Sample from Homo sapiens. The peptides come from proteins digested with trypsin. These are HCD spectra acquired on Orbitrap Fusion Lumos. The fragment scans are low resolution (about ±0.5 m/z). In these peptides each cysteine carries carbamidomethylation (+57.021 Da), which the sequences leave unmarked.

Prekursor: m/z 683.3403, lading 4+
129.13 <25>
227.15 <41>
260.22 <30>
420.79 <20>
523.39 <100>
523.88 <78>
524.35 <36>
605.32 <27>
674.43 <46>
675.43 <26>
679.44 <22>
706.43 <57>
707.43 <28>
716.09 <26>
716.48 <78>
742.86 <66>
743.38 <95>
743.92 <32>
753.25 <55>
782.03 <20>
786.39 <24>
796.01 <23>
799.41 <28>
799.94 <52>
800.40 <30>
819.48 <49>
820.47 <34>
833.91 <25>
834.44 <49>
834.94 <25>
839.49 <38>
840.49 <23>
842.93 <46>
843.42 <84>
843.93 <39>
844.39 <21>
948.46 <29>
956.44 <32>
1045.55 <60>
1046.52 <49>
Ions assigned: 129.13 [y1-H2O+] | 227.15 [b2-NH3+] | 260.22 [y2+] | 523.39 [y9++] | 605.32 [y5+] | 706.43 [y6+] | 707.43 [y6+ iso1] | 742.86 [b13++] | 796.01 [y21+++] | 799.41 [b14++] | 819.48 [y7+] | 820.47 [y7+ iso1] | 833.91 [b15-H2O++] | 842.93 [b15++] | 948.46 [y8+] | 956.44 [b17++] | 1045.55 [y9+] | 1046.52 [y9+ iso1]
Possible identities:
#1 KDTSNHFHVFVGDLSPEITTEDIK via the M+1 peak	0.65
#2 KDTSN(deam)HFHVFVGDLSPEITTEDIK	0.20
The 1 Da shift has two readings: isotope or deamidation.
Species: Homo sapiens